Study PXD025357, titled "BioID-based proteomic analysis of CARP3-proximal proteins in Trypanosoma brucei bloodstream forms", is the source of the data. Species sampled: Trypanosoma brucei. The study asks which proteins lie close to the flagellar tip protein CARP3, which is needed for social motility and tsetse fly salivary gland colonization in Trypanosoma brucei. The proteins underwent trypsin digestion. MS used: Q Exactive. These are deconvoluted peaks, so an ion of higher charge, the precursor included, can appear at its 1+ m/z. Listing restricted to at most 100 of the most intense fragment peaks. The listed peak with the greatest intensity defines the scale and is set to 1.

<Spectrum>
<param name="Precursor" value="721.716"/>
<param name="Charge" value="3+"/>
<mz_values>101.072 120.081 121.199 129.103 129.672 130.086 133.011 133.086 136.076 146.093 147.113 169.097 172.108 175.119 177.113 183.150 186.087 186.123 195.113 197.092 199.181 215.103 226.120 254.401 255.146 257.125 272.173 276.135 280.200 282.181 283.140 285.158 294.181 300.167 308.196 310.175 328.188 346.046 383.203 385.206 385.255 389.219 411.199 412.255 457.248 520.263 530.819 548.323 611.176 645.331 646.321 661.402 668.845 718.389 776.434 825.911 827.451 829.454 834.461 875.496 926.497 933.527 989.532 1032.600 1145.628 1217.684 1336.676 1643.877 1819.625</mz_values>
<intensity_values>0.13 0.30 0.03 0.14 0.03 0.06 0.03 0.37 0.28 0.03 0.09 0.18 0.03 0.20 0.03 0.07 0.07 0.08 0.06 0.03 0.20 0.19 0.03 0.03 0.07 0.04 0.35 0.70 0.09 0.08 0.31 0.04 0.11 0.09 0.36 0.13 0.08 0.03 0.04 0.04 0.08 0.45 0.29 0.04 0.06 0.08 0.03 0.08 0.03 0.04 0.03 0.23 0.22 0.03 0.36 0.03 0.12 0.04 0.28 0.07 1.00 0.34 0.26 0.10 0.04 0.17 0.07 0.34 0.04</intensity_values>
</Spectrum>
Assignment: FQLMPPIPGQQPAISTYFK (very strong)
Backbone bonds with an ion: 10 of 18
Stretches of unproven order: F1-Q2, P5-I7, P8-Q11, A13-I14, S15-T16
Fragment ions: 101.072 imm. Q, 120.081 imm. F, 129.103 y1-H2O+, 130.086 y1-NH3+, 136.076 imm. Y, 147.113 y1+, 276.135 b2+, 282.181 internal PAI, 283.140 internal PGQ, 294.181 y2+, 308.196 internal PPI, 389.219 b3+, 411.199 internal PGQQ, 457.248 y3+, 520.263 b4+, 645.331 y5+, 668.845 y12++, 827.451 b7+, 829.454 y7+, 926.497 y8+, 1336.676 y12+, 1643.877 y15+